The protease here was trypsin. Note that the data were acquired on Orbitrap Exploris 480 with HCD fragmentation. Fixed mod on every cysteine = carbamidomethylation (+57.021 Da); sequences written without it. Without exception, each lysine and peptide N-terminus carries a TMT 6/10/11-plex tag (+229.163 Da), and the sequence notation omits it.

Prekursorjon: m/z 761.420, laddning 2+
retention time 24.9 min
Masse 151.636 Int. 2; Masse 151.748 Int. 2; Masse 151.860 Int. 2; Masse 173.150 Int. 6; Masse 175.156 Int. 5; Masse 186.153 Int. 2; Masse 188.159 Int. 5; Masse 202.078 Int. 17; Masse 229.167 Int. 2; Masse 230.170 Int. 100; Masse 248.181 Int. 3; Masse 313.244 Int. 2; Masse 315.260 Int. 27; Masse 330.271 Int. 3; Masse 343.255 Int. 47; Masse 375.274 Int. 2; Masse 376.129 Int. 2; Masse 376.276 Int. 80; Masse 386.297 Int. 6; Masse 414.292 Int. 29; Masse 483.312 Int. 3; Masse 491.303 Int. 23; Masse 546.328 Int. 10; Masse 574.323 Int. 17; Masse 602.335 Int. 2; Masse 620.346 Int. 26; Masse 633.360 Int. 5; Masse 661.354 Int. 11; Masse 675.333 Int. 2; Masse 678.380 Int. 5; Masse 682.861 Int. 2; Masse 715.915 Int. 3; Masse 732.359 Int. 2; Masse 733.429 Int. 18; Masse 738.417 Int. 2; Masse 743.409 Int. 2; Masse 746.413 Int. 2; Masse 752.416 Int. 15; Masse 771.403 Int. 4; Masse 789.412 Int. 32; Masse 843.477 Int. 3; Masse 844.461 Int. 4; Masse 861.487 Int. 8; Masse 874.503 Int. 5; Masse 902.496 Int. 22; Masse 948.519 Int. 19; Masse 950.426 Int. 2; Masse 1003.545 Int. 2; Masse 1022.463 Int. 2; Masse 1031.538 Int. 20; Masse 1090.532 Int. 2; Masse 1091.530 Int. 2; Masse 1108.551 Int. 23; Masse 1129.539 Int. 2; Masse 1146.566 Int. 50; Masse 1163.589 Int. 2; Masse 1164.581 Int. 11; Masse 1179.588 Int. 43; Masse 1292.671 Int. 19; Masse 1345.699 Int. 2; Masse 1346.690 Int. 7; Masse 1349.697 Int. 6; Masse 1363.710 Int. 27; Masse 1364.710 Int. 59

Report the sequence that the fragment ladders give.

For precursor m/z 761.420 and charge 2+: neutral mass 1520.825 Da.

Here is the y series, read from the C-terminus and starting from water plus a proton (19.018):
y1 376.276: +357.258 = K(+229.16)
y2 491.303: +115.027 = D
y3 620.346: +129.043 = E
y4 733.429: +113.083 = L/I
y5 861.487: +128.058 = Q
y6 948.519: +87.032 = S
y7 1108.551: +160.032 = C(+57.02)
y8 1179.588: +71.037 = A
Beyond the last y ion, up to the whole peptide (MH+): 342.24 = L/I with the terminal +229.16

b series, read from the N-terminus, starting from a proton (1.007):
b1 343.255: +342.248 = L/I with the terminal +229.16
b2 414.292: +71.037 = A
b3 574.323: +160.031 = C(+57.02)
b4 661.354: +87.031 = S
b5 789.412: +128.058 = Q
b6 902.496: +113.084 = L/I
b7 1031.538: +129.042 = E
b8 1146.566: +115.028 = D
Step from the last b ion to MH+ less water: 357.26 = K(+229.16)

Answer: the peptide is LACSQIEDK, with calculated mass 1520.827 Da. The ladders do not distinguish L from I.

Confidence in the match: near certain
Assignments: {"y1": 376.276, "y2": 491.303, "y3": 620.346, "y4": 733.429, "y5": 861.487, "y6": 948.519, "y7": 1108.551, "y8": 1179.588, "b1": 343.255, "b2": 414.292, "b3": 574.323, "b4": 661.354, "b5": 789.412, "b6": 902.496, "b7": 1031.538, "b8": 1146.566, "y3-H2O": 602.335, "y5-H2O": 843.477, "y5-NH3": 844.461, "y7-H2O": 1090.532, "y7-NH3": 1091.530, "b5-H2O": 771.403, "b8-NH3": 1129.539, "a1": 315.260, "a2": 386.297, "a3": 546.328, "a4": 633.360, "a6": 874.503, "a7": 1003.545, "parent-H2O^2+": 752.416, "internal-CSQ": 376.129, "whole tag": 230.170}